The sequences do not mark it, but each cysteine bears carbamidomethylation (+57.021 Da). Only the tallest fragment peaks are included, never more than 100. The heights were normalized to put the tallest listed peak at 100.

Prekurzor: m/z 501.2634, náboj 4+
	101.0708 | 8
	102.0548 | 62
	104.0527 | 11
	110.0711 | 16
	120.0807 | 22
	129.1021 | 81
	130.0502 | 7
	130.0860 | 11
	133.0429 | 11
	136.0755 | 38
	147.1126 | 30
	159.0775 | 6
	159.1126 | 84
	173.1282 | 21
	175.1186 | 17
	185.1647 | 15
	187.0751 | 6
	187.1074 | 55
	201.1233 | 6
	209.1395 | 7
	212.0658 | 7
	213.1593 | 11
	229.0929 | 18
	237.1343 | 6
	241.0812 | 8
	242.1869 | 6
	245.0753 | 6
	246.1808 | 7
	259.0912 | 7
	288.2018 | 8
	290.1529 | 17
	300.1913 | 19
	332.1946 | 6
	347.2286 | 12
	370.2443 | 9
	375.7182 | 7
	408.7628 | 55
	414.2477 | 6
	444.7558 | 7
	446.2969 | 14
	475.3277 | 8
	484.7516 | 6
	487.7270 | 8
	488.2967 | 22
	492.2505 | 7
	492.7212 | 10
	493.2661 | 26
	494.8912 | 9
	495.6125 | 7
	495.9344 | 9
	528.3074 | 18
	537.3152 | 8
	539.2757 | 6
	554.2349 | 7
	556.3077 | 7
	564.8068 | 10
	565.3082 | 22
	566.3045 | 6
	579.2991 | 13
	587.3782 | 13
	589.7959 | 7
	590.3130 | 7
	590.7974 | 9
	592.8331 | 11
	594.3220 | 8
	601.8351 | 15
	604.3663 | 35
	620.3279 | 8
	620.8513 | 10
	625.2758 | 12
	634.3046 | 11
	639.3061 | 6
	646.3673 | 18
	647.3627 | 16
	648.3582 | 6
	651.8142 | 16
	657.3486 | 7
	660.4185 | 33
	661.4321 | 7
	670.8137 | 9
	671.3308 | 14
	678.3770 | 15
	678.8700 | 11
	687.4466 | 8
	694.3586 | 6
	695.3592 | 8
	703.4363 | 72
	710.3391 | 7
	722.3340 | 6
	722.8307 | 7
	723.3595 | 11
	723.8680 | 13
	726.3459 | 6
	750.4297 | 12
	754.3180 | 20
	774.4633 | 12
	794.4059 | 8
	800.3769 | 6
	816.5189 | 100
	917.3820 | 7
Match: KLQGEN[Deamidated]EEEEKGAIVTVK (confidence 90%)
Formula: C85H144N22O33; Calculated mass: 2001.0266 Da; Share of listed intensity explained: 22%; Bonds covered: 11 of 17; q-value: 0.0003; Precursor neutral mass: 2001.024 Da; Order not fixed by the main ion series: K1-L2, G4-E5, E9-A13
Peak identities: 129.1021 [y1-H2O] | 102.0548 [immonium E] | 147.1126 [y1] | 528.3074 [y10-H2O(2+)] | 601.8351 [y11(2+)] | 671.3308 [b6] | 446.2969 [y4] | 723.8680 [y13(2+)] | 347.2286 [y3] | 592.8331 [y11-H2O(2+)] | 130.0860 [y1-NH3] | 370.2443 [b3] | 101.0708 [immonium Q] | 537.3152 [y10(2+)] | 246.1808 [y2] | 556.3077 [b5] | 657.3486 [y12-H2O(2+)] | 722.8307 [b13(2+) iso1] | 722.3340 [b13(2+)] | 800.3769 [b7] | 242.1869 [b2]

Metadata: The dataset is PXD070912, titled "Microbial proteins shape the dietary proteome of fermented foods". Sample details: material: tempeh; extract: SDS lysate, S-Trap tryptic peptides. The peptides come from proteins digested with trypsin. Instrument = Orbitrap Exploris 480; fragmentation = HCD.